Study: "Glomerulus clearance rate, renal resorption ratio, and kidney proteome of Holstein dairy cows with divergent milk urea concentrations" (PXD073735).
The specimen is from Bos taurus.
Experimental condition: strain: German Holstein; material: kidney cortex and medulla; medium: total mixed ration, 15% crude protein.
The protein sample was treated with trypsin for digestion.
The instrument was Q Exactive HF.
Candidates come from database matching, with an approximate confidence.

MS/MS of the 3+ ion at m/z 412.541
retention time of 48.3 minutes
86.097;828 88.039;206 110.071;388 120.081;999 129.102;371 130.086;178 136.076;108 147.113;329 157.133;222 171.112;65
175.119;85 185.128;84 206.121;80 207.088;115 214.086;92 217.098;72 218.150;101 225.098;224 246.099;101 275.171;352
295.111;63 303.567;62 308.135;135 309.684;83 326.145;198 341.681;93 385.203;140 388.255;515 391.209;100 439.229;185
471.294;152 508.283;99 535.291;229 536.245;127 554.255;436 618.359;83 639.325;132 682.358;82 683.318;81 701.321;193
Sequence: HSTLDFM(ox)LGAK (firm)
Mods: oxidation on M7
Formula: C54H86N14O17S
Monoisotopic mass: 1234.6016 Da
Intensity explained: 84%
Cleavages seen: 9 of 10
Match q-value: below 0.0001
Taxon: Bos taurus
Precursor neutral mass: 1234.601 Da
Residues the ladder does not order: H1-S2
Labelled peaks:
- y1+, 147.113
- y2+, 218.150
- y3+, 275.171
- y4+, 388.255
- y5+, 535.291
- y6+, 682.358
- y6++, 341.681
- b2+, 225.098
- b3+, 326.145
- b4+, 439.229
- b5+, 554.255
- b6+, 701.321
- y1-H2O+, 129.102
- y1-NH3+, 130.086
- y5-CH4SO+, 471.294
- y6-CH4SO+, 618.359
- y6-CH4SO++, 309.684
- b2-H2O+, 207.088
- b3-H2O+, 308.135
- b5-H2O+, 536.245
- b6-H2O+, 683.318
- p-CH4SO+++, 391.209
- int LG, 171.112
- int FM(ox), 295.111
- Imm-L/I, 86.097
- Imm-D, 88.039
- Imm-H, 110.071
- Imm-F, 120.081